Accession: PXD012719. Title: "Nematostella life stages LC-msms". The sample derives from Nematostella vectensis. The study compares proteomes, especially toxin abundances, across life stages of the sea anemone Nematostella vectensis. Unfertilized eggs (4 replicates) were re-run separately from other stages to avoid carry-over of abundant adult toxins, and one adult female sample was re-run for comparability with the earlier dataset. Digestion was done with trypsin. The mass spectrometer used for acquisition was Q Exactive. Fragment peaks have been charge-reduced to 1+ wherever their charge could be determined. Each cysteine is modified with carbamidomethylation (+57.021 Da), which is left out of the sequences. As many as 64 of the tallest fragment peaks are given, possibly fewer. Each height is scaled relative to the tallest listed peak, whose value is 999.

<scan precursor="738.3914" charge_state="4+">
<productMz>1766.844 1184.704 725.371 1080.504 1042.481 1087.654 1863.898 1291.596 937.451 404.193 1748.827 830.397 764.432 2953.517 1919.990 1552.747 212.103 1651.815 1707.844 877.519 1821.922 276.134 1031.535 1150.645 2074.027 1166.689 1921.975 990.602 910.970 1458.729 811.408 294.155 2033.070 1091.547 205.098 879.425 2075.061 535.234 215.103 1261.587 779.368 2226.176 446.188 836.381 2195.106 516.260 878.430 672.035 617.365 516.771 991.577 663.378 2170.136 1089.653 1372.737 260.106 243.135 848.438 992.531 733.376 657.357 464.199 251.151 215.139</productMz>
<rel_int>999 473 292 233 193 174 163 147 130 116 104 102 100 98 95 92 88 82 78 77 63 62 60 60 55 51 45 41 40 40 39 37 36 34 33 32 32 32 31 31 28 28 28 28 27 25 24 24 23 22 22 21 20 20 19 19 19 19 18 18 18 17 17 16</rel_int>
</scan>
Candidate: RPVWADPDTRQETVDPPLLFNKLDK [fairly confident]
Elemental formula: C133H208N36O40 | From protein: Nudix hydrolase domain-containing protein (NEMVEDRAFT_v1g136849, A7SXK7) | Species: Nematostella vectensis | Observed mass: 2949.536 Da | Order not fixed by the main ion series: R1-D6, P7-D8, T9-T13, N21-K25
Assigned peaks: int VD at 215.103 | y5 at 617.365 | y17+++ at 672.035 | b6 at 725.371 | y6 at 764.432 | y7 at 877.519 | b8 at 937.451 | y8 at 990.602 | y9 at 1087.654 | y10-H2O at 1166.689 | y10 at 1184.704 | b13 at 1552.747 | b14 at 1651.815 | b15-H2O at 1748.827 | b15 at 1766.844 | b16 at 1863.898 | b18 at 2074.027 | y19 at 2226.176